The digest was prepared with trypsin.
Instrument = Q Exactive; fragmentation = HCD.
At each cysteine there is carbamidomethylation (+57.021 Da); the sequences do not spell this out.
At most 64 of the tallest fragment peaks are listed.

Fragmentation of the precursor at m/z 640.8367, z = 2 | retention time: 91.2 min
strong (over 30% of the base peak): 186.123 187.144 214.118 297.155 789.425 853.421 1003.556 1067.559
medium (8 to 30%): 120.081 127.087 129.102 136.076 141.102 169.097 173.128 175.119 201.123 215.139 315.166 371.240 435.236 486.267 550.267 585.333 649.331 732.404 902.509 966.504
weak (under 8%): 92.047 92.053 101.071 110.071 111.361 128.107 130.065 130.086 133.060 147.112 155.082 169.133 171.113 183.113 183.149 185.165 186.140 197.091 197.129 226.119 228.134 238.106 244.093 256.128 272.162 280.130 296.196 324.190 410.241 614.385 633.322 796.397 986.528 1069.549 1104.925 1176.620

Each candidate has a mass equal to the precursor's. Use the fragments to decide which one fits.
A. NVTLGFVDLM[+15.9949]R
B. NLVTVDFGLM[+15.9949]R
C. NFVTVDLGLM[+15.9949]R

The answer is NVTLGFVDLM[+15.9949]R, option A.

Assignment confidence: near certain
Fragment assignments:
120.081 → imm(F)
171.113 → internal-LG
173.128 → internal-VT-CO
175.119 → y1
183.113 → internal-VT-H2O
186.123 → a2
187.144 → internal-TL-CO
197.091 → b2-NH3
197.129 → internal-TL-H2O
201.123 → internal-VT
214.118 → b2
215.139 → internal-TL
272.162 → internal-TLG
297.155 → b3-H2O
315.166 → b3
371.240 → y3-CH4SO
410.241 → b4-H2O
435.236 → y3
486.267 → y4-CH4SO
550.267 → y4
585.333 → y5-CH4SO
649.331 → y5
732.404 → y6-CH4SO
789.425 → y7-CH4SO
796.397 → y6
853.421 → y7
902.509 → y8-CH4SO
966.504 → y8
1003.556 → y9-CH4SO
1067.559 → y9